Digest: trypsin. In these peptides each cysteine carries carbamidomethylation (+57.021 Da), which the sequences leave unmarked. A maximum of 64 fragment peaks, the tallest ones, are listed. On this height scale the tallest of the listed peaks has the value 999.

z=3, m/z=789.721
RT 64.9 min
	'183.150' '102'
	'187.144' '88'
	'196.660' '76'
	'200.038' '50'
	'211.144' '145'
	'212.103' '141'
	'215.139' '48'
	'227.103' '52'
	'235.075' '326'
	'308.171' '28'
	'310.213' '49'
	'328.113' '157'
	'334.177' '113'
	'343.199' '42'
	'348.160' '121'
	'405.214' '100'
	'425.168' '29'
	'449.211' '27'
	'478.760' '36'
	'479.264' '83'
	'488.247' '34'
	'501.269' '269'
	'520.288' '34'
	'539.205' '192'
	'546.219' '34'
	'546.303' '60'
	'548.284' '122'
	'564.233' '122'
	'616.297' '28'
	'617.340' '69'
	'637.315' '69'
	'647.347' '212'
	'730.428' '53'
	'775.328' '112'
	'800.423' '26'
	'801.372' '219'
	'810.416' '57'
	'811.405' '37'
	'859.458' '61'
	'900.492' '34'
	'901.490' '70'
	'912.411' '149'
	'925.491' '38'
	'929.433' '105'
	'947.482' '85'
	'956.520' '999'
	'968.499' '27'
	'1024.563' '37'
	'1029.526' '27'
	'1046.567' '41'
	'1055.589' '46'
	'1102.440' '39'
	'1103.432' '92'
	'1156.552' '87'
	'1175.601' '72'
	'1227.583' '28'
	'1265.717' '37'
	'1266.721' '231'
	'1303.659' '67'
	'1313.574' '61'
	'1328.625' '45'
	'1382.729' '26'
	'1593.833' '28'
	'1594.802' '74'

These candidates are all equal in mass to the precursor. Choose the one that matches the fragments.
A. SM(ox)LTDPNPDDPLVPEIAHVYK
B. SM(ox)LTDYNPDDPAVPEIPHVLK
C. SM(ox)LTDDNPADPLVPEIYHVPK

A, i.e. SM(ox)LTDPNPDDPLVPEIAHVYK. Matching b and y ions: 14 for A, 4 for B and 4 for C.

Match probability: 0.99
Interpreted peaks:
956.52	y8
235.08	b2
647.35	internal-PEIAHV
328.11	internal-PDD
564.23	b5
548.28	internal-PEIAH
348.16	b3
775.33	b7
617.34	y5
637.32	internal-PDDPLV
859.46	y7
546.30	y4
730.43	y6
310.21	internal-PLV
1055.59	y9
1102.44	b10
1265.72	y11
478.76	y8²⁺
546.22	b5-H2O
425.17	internal-PDDP
308.17	internal-AHV
449.21	b4